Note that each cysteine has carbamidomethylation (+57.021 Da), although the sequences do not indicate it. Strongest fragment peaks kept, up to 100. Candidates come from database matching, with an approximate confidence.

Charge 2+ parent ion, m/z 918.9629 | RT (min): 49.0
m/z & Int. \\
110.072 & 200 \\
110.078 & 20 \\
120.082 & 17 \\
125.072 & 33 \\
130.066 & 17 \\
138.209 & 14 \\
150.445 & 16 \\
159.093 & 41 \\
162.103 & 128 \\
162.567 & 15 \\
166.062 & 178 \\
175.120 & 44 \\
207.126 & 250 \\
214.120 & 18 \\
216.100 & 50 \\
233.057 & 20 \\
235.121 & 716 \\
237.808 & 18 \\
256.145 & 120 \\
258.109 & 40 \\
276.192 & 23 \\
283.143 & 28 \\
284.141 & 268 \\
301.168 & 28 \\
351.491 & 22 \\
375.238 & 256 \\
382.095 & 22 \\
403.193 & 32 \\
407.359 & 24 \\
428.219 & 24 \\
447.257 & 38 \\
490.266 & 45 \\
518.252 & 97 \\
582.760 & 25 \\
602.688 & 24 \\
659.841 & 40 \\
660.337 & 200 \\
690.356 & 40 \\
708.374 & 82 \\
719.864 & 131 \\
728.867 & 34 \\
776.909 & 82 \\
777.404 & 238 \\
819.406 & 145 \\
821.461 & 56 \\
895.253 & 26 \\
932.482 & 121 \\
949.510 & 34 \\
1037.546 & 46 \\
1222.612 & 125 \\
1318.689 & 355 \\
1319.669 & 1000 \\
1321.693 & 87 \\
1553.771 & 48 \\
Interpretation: PWPHPGQSQ[Deamidated]LFADLSR
How sure: 60%
Alternatives: PWPHPGQ[Deamidated]SQLFADLSR (confidence 35%)
These differ only in where the modification sits.
Organism: Homo sapiens | Observed mass: 1835.911 Da
Fragment matches, assuming the first: 175.120 y1 | 375.238 y3 | 490.266 y4 | 708.374 y6 | 821.461 y7 | 1222.612 y11 | 1319.669 y12 | 660.337 y12 2+ | 728.867 y13 2+ | 1553.771 y14 | 284.141 b2 | 518.252 b4 | 690.356 y6-H2O | 932.482 y8-H2O | 719.864 y13-H2O 2+ | 256.145 a2 | 207.126 internal-PH-CO | 216.100 internal-QS | 235.121 internal-PH | 283.143 internal-PGQ | 110.072 Imm-H | 120.082 Imm-F | 159.093 Imm-W

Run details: Species sampled: Homo sapiens. For these spectra the fragmentation method was HCD.